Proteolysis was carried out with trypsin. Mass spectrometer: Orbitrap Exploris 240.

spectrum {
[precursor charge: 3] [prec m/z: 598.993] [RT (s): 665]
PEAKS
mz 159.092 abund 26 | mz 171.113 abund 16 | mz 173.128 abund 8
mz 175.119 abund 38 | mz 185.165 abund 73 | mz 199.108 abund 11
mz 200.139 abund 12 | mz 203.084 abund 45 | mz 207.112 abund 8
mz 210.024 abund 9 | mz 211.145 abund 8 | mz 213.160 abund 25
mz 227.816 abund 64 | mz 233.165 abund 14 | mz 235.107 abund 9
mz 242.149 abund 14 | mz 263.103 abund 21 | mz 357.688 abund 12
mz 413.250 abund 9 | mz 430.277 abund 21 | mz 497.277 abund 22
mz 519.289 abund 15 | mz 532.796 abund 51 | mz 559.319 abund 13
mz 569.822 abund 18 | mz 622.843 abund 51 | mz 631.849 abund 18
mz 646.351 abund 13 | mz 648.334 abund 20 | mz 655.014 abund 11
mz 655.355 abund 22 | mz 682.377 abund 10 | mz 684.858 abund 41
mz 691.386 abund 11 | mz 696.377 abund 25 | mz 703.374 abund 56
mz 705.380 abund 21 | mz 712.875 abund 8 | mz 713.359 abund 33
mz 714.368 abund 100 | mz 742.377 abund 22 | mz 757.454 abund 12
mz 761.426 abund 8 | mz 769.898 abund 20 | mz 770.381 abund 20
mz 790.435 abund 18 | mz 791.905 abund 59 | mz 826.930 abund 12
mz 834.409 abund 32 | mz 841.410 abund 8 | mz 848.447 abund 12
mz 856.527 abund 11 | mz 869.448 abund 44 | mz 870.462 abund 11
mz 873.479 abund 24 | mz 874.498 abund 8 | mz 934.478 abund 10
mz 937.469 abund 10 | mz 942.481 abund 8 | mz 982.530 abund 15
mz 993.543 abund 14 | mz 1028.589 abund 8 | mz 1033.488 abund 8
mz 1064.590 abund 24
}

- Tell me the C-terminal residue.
  Arginine, i.e. R.

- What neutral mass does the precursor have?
  Taking the proton mass 1.00728 off the m/z and then multiplying by 3 gives 1793.957 Da.

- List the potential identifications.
  VLVDGRNVLDPQQWR, probability 0.99

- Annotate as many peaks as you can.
  714.368	y5
185.165	a2
791.905	y13++
532.796	b10-NH3++
684.858	y11++
175.119	y1
159.092	imm. W
213.160	b2
742.377	y12++
357.688	y5++
848.447	y14++
942.481	y7

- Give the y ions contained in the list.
  y1, y5, y7, y11, y12, y13 and y14.

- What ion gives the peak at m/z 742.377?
  m/z 742.377 is identified as y12++, representing the last 12 residues (DGRNVLDPQQWR), charge 2+.

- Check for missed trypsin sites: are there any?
  1, after R6.